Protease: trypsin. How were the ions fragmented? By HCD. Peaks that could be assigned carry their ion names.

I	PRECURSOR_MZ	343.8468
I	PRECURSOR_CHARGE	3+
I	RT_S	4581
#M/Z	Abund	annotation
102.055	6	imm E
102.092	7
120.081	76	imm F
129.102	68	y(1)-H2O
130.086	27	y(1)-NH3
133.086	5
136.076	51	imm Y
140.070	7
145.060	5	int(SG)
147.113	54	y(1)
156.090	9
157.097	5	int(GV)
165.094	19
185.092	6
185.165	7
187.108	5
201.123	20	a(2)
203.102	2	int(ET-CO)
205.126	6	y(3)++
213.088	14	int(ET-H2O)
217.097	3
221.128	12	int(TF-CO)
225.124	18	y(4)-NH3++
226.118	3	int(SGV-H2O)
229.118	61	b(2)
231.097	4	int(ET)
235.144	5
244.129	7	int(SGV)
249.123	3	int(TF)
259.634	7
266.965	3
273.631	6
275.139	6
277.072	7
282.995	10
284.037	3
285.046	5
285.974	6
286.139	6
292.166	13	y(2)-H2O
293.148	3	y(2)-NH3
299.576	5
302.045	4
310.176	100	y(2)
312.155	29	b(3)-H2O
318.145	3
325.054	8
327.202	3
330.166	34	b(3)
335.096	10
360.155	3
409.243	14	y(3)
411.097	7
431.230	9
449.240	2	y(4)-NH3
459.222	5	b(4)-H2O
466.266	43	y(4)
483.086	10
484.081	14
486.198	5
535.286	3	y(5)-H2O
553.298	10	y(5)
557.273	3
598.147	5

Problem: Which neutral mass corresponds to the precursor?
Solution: From (m/z − 1.00728) × 3 we get 1028.519 Da.

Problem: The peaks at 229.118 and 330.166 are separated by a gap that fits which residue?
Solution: The spacing of 101.048 matches threonine (T), whose residue mass is 101.048.

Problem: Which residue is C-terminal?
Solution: It is lysine (K).

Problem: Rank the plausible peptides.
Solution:
1. VETFSGVYK, probability 99%